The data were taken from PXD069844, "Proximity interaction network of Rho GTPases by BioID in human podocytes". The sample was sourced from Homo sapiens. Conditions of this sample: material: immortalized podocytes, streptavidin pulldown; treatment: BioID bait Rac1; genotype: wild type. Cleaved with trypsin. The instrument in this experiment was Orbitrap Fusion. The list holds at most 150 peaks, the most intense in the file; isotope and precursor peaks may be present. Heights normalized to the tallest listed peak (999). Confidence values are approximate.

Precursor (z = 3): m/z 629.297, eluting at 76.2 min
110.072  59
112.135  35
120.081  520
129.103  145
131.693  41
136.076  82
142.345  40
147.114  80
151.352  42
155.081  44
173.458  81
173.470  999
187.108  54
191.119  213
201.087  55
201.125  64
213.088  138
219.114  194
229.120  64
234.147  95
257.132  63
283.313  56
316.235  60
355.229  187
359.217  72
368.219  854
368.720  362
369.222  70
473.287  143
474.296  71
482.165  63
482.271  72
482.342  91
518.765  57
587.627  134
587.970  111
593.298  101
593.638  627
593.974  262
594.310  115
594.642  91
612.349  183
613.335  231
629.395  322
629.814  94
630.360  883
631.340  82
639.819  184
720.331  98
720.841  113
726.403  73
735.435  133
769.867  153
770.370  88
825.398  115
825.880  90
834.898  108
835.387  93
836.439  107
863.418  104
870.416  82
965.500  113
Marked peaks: {"147.114": "y1 +K", "234.147": "y2 +S", "612.349": "y5 +QHL", "836.439": "y7 +SH", "518.765": "y9^2 +AE", "720.331": "y12^2 +EC(+58.01)L", "769.867": "y13^2 +V", "219.114": "b2 +FA", "129.103": "y1-H2O", "825.398": "y14-H2O^2", "825.880": "y14-NH3^2", "191.119": "a2", "110.072": "imm. H", "120.081": "imm. F", "770.370": "y13^2 13C"}
Candidate: FAEVEC(+58.01)LAESHQHLSK (99%)
Molecular formula: C81H124N22O28S | Monoisotopic mass: 1884.8676 Da | Intensity explained: 22% | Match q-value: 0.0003 | Protein: Chromodomain-helicase-DNA-binding protein 4 (CHD4, Q14839) | Protein positions: 1822-1837